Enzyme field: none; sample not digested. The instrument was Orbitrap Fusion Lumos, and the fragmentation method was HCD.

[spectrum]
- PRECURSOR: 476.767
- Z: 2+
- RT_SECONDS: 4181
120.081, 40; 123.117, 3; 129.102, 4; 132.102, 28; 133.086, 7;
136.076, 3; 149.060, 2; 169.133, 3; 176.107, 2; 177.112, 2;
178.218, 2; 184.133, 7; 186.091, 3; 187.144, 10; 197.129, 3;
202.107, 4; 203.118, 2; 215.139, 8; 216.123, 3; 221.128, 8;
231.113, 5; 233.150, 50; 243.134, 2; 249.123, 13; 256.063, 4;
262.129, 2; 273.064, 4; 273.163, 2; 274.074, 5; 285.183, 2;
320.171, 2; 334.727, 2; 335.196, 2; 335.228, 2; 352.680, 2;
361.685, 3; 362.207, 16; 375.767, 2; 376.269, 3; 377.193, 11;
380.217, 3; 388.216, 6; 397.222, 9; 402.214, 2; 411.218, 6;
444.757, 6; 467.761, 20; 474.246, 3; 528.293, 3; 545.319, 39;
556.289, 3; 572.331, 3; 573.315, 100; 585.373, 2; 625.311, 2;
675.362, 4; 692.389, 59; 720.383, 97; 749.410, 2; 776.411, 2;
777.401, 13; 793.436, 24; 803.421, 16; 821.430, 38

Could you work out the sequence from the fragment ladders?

Given a precursor m/z of 476.767 and a charge of 2+, the neutral mass equals 951.519 Da.

From a start of water plus a proton (19.018), the y ions read from the C-terminal end:
y1 132.102: +113.084 = L/I
y2 233.150: +101.048 = T
y3 380.217: +147.067 = F
Gap between the last y ion and the whole peptide (MH+): 572.31 = residues left unassigned

b ions read from the N-terminal end; the starting point is a proton (1.007):
b2 320.171: +319.164 = a gap consistent with R + Y
b3 377.193: +57.022 = G
b4 474.246: +97.053 = P
b5 573.315: +99.069 = V
b6 720.383: +147.068 = F
b7 821.430: +101.047 = T
Between the last b ion and the whole peptide (MH+ - H2O): 113.09 = L/I

Reading, N- to C-terminus: {319.164}GPVFTL (unresolved stretches are given as masses). L is written for L/I.

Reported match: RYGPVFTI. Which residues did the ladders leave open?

- RY: calculated 319.164, observed 319.164
Calculated mass 951.518 Da; observed 951.519 Da.

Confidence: 0.99
Fragment ions: 120.08 imm F | 132.10 y1 | 136.08 imm Y | 169.13 internal-PV-CO | 197.13 internal-PV | 215.14 y2-H2O | 221.13 internal-FT-CO | 231.11 internal-FT-H2O | 233.15 y2 | 249.12 internal-FT | 320.17 b2 | 362.21 y3-H2O | 377.19 b3 | 380.22 y3 | 402.21 b7-H2O^2+ | 411.22 b7^2+ | 467.76 p-H2O^2+ | 474.25 b4 | 545.32 a5 | 556.29 b5-NH3 | 573.32 b5 | 692.39 a6 | 720.38 b6 | 793.44 a7 | 803.42 b7-H2O | 821.43 b7